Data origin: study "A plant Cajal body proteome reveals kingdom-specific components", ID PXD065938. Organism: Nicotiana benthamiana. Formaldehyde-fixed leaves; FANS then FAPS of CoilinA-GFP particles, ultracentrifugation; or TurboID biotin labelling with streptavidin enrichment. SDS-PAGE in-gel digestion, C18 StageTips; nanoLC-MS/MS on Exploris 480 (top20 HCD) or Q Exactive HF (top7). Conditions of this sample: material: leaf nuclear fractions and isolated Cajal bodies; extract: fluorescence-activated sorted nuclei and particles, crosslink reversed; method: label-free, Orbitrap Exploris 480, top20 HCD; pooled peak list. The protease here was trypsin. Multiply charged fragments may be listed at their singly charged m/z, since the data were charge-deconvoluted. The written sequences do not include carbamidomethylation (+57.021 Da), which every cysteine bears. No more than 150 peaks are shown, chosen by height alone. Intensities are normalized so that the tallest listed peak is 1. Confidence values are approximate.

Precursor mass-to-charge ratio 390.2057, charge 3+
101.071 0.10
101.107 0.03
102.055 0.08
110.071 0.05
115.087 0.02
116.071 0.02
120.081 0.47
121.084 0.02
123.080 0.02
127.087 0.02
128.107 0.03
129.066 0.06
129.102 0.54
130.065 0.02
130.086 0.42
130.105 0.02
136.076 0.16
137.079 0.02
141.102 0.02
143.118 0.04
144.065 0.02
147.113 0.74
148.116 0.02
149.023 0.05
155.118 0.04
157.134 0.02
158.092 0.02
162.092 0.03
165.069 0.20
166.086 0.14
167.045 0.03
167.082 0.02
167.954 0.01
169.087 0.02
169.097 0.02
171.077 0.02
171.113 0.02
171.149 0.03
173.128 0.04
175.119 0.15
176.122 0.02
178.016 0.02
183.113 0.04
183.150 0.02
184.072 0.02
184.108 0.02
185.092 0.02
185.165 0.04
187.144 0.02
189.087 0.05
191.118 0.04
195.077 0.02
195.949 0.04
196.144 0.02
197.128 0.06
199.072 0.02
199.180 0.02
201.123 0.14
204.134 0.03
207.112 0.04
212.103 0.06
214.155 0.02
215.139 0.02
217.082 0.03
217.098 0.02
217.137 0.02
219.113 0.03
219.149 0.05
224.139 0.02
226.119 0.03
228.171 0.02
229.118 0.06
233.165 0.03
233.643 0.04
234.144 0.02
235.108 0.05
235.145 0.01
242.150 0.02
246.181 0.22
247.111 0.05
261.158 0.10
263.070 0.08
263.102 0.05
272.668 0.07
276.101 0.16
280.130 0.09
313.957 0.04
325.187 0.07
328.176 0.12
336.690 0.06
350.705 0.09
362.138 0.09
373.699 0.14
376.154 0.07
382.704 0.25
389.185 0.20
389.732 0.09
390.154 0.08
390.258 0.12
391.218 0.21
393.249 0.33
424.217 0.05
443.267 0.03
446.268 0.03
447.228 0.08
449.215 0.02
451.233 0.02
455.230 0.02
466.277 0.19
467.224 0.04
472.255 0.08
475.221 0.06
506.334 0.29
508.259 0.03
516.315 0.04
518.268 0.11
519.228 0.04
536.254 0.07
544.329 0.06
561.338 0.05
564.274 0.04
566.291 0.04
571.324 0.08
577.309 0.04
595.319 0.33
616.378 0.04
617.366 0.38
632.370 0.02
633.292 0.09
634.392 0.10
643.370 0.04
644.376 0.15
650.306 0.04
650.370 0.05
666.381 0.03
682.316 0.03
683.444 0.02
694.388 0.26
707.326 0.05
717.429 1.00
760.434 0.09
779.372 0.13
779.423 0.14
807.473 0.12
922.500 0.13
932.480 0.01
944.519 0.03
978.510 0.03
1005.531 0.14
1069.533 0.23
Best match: VM[Oxidation]DLVEYRK (0.99)
Mods: oxidation on M2; Explained intensity: 31%; Bond coverage: 7 of 8; Precursor neutral mass: 1167.595 Da; Stretches of unproven order: Y7-R8
What each peak is:
imm. K: 101.107
imm. E: 102.055
y1-H2O: 129.102
y1-NH3: 130.086
y1-H2O M+1: 130.105
imm. Y: 136.076
imm. Y M+1: 137.079
y1: 147.113
y1 M+1: 148.116
b2-CH4SO: 183.113
a2: 219.113
y3 2+: 233.643
y3 2+ M+1: 234.144
b2: 247.111
b3: 362.138
M[Oxidation]DL internal: 376.154
a4: 447.228
EYR internal: 449.215
y3: 466.277
b4: 475.221
y4-H2O: 577.309
y4: 595.319
y5: 694.388
y6: 807.473
y7: 922.500
y8-CH4SO: 1005.531
y8: 1069.533